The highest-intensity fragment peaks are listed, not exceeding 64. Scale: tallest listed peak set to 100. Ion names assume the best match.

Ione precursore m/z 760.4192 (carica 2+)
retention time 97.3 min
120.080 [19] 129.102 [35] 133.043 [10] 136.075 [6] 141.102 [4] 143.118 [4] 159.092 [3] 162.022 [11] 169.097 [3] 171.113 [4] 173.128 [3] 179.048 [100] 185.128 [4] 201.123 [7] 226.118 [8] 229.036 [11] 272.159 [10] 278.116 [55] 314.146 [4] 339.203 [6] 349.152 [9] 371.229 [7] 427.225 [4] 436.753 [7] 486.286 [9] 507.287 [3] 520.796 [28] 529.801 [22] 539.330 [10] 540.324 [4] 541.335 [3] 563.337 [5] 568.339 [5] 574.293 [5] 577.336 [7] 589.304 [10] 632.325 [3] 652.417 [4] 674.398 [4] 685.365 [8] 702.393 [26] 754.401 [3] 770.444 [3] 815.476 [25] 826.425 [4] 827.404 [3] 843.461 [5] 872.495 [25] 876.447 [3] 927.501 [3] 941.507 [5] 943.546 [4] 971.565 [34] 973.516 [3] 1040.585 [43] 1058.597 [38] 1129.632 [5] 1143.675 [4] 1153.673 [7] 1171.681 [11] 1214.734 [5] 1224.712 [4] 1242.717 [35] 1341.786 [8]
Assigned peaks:
y1	179.048
y2	278.116
b11-H2O	1040.585
b11	1058.597
b13	1242.717
b10	971.565
b11-H2O++	520.796
b7	702.393
b9	872.495
b8	815.476
b11++	529.801
immonium F	120.080
b12	1171.681
immonium C(cam)	133.043
internal SLA	272.159
b6	589.304
y3	349.152
b10++	486.286
b14	1341.786
b7-NH3	685.365
b9++	436.753
internal SL	201.123
b12-H2O	1153.673
b12-H2O++	577.336
internal VSLA	371.229
internal LG-CO	143.118
internal AI	185.128
internal LG	171.113
b13-H2O	1224.712
a7	674.398
internal GANA	314.146
internal SL-CO	173.128
Interpretation: KFGANAILGVSLAVC[+57.0215] - high, 99%
Modifications: carbamidomethylation on C15; Calculated mass: 1518.8228 Da; Error: +0.7 ppm; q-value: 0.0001; Residues whose order the peaks leave open: K1-A6

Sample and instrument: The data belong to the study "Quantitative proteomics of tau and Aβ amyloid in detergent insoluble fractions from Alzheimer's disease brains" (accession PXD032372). Sample from Homo sapiens. Conditions of this sample: material: frontal cortex; clinical group: Alzheimer's disease. Proteins were proteolysed with Lys-N. Acquisition: HCD on Orbitrap Eclipse.